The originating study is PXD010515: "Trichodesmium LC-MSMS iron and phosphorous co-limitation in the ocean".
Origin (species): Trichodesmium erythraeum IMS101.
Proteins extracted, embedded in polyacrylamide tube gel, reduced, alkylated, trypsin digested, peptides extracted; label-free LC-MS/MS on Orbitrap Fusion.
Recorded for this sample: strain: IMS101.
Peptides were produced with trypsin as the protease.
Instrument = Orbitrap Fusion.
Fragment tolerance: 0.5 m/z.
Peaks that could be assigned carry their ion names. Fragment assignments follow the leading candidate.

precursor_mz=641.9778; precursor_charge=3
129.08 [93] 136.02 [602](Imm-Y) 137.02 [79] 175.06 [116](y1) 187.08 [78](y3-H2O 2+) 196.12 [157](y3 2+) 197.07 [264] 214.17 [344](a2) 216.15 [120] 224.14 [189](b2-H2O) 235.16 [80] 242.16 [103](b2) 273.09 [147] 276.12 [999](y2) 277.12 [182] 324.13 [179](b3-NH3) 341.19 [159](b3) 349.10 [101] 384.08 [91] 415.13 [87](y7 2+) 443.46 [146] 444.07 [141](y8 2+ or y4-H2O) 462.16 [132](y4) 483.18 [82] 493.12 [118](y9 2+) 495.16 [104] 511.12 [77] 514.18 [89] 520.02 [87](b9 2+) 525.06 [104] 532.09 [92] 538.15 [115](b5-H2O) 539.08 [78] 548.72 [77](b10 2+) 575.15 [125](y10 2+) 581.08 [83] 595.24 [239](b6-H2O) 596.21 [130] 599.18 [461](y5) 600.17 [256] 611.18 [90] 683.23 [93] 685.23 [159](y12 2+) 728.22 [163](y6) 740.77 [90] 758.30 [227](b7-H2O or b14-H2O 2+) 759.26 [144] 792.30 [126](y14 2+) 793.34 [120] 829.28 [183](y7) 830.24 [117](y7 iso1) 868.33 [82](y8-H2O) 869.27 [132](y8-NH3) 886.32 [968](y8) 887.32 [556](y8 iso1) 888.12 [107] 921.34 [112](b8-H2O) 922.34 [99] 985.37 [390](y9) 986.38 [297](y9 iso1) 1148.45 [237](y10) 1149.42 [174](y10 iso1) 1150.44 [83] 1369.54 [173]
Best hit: QLVSQGYYVGTEHADTR (0.99)
Modified residues: none | Calculated monoisotopic mass: 1922.9123 Da | Precursor error: -0.4 ppm | Protein match: Carboxysome assembly protein CcmM (Tery_3849, Q10XY3) | Taxon: Trichodesmium erythraeum | Precursor neutral mass: 1922.912 Da